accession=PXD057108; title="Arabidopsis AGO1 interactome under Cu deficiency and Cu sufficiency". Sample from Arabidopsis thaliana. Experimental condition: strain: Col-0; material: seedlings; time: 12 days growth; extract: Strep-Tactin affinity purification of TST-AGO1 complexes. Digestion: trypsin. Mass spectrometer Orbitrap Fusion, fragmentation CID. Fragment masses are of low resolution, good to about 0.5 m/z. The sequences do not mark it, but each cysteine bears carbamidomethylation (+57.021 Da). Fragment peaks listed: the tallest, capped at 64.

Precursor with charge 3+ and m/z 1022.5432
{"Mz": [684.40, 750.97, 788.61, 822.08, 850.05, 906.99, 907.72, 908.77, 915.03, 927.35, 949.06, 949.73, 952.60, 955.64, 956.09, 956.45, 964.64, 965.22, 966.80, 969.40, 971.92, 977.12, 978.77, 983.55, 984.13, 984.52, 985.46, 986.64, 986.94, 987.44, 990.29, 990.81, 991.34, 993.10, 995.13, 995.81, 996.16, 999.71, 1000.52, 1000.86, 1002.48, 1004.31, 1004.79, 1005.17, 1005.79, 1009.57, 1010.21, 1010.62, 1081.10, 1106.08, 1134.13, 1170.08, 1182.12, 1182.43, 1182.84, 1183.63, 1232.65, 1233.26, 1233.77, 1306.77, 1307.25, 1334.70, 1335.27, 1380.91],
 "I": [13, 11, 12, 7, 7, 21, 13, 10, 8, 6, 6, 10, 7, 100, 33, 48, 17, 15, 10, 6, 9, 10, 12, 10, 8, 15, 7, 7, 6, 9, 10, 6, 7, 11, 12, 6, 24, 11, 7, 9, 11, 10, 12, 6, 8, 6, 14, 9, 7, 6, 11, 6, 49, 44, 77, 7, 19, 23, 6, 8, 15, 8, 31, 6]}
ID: EAPVGFTPPQLDPNTPSPIFAGSTGGLLRK selected as M+1 (prob. 0.55)
Precursor neutral mass: 3064.608 Da (M+1 peak)
Peak labels:
684.40,b7-H2O
750.97,y15++
788.61,y23+++
906.99,y18++
955.64,y28+++ or y19-H2O++
964.64,y19++
1182.12,y23++
1232.65,y24++
1334.70,y26++